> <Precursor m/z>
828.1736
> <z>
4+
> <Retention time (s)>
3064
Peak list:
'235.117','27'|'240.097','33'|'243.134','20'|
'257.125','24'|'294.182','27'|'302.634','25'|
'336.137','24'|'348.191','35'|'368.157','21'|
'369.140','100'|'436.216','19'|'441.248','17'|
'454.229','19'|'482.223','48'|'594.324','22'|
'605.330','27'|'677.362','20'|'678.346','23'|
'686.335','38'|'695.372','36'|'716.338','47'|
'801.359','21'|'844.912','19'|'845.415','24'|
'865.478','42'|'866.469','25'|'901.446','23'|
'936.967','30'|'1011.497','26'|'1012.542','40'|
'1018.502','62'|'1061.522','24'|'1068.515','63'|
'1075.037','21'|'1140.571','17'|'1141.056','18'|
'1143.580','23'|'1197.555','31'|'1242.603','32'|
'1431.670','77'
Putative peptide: QGAELLTIGFMIYALKEPHEGPLDMNFFK (99%)
Chemical formula: C154H233N35O42S2 | Bond coverage: 16 of 28 | Source protein: Calpain A (EmuJ_000911200, A0A068Y9K5) | Location: 491-519 | Measured neutral mass: 3308.665 Da
Fragment assignments: int. PH = 235.117; b3-17 = 240.097; int. EL = 243.134; b3 = 257.125; y2 = 294.182; int. GFM = 336.137; int. IYA = 348.191; b4-18 = 368.157; b4-17 = 369.140; y3 = 441.248; b5-17 = 482.223; b6-18 = 594.324; y5 = 686.335; b7-18 = 695.372; y12^2 = 716.338; y6 = 801.359; y14^2 = 844.912; y14^2 M+1 = 845.415; b9-18 = 865.478; b9-17 = 866.469; y15^2 = 901.446; y16^2 = 936.967; y8 = 1011.497; b10-18 = 1012.542; y17^2 = 1018.502; y9 = 1068.515; y18^2 = 1075.037; y19^2 = 1140.571; b11-18 = 1143.580; y10 = 1197.555; y21^2 = 1242.603; y12 = 1431.670

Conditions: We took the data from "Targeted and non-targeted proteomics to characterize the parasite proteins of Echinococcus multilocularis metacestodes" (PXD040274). Taxon: Echinococcus multilocularis. The study characterises the proteome of in vitro grown Echinococcus multilocularis metacestodes, comparing vesicle tissue, vesicle fluid and conditioned culture medium, plus vesicle fluid from infected mice, and uses targeted proteomics to follow uptake of HA-tagged antigen B subunits. Sample conditions: material: metacestode vesicle tissue; method: nanoLC C18, Q Exactive, data-dependent label-free. Proteins were proteolysed with trypsin. The fragments were produced by HCD.